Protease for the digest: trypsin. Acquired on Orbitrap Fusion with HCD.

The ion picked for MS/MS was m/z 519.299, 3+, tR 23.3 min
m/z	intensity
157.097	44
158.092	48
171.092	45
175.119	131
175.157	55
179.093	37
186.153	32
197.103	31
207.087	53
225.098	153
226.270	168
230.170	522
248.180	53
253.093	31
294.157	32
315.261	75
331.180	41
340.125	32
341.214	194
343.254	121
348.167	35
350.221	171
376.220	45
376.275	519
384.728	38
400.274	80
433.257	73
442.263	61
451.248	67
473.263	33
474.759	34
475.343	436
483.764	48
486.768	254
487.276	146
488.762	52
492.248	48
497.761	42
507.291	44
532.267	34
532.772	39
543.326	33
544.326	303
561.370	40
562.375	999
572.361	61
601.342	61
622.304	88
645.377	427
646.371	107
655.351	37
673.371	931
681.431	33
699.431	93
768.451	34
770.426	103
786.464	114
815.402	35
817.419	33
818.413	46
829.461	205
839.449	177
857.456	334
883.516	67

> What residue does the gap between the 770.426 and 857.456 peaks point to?
Difference 87.030, in line with serine (S) (residue mass 87.032).

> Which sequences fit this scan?
[TMT6plex]-LGSGEPSHSVK[TMT6plex]
Assignment confidence: confident

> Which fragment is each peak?
y3 at 562.375; b5 at 673.371; cleaved tag at 230.170; y1 at 376.275; y2 at 475.343; a5 at 645.377; b7 at 857.456; b4 at 544.326; a7 at 829.461; y4-H2O++ at 341.214; b7-H2O at 839.449; y4++ at 350.221; int(SH) at 225.098; b1 at 343.254; y5 at 786.464; b6 at 770.426; y4 at 699.431; b2 at 400.274; a1 at 315.261; y6-H2O++ at 433.257; y6 at 883.516; y6++ at 442.263; int(SH-H2O) at 207.087; b8++ at 497.761; b9-H2O++ isotope at 532.772; y5-H2O++ at 384.728; y5-H2O at 768.451; b9-H2O++ at 532.267; int(SH-CO) at 197.103